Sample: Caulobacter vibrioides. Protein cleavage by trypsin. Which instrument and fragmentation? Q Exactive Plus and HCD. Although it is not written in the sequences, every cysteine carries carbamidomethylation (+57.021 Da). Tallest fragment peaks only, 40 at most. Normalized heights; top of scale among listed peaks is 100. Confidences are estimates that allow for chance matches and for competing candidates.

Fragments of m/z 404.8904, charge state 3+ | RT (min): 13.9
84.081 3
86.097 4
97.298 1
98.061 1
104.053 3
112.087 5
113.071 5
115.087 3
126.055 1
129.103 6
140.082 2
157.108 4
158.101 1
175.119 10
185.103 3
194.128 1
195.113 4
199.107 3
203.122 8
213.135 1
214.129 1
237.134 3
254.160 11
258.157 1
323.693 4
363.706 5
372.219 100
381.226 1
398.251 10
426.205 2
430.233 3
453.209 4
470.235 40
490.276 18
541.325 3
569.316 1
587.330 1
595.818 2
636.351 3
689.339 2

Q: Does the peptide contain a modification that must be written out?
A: No.

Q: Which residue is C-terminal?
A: R = arginine.

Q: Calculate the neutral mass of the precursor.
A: Subtract 1.00728 from the m/z and multiply the result by 3: 1211.649 Da.

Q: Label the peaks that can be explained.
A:
- 175.119: y1
- 490.276: y4
- 323.693: y5++
- 372.219: y6++
- 258.157: b2
- 470.235: b4
- 157.108: y1-H2O
- 363.706: y6-NH3++
- 453.209: b4-NH3
- 199.107: int TP
- 254.160: int PR
- 569.316: int PRPFA
- 112.087: imm R-NH3

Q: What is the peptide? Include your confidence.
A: RTPDPRPFAR
Est. probability: 99%

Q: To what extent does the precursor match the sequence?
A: Expected m/z 404.8914; deviation -2.4 ppm.

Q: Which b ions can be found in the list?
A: b2 and b4.

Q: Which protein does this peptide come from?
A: Riboflavin biosynthesis protein RibD (CCNA_00929, A0A0H3C5Y7), residues 229 to 238.